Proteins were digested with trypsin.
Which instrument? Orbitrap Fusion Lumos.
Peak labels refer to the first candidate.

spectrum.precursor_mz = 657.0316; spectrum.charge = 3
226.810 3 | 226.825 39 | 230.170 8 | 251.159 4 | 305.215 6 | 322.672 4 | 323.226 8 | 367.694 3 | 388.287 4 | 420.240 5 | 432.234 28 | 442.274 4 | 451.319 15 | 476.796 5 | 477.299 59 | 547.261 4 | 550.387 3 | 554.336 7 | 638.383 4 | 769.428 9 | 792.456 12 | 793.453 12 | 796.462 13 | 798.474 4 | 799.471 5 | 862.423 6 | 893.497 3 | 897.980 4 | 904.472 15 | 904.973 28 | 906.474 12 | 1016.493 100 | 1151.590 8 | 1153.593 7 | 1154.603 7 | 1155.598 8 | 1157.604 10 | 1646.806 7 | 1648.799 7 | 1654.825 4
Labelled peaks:
cleaved tag	305.22
y3	432.23
b3²⁺	477.30
y4	547.26
b5²⁺	554.34
b7²⁺	638.38
b9²⁺	769.43
y7	862.42
b11²⁺	897.98
y9	1016.49
First choice: [TMTpro]-K[TMTpro]TDPGPAFDWAR
Posterior probability: 99%
Elemental formula: C78[13C]14H139N19[15N]4O24
Theoretical neutral mass: 1968.0714 Da
Precursor error: +0.8 ppm
Explained intensity: 46%
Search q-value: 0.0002
Measured neutral mass: 1968.073 Da
Stretches of unproven order: K1-D3, P4-G5, P6-A7, W10-A11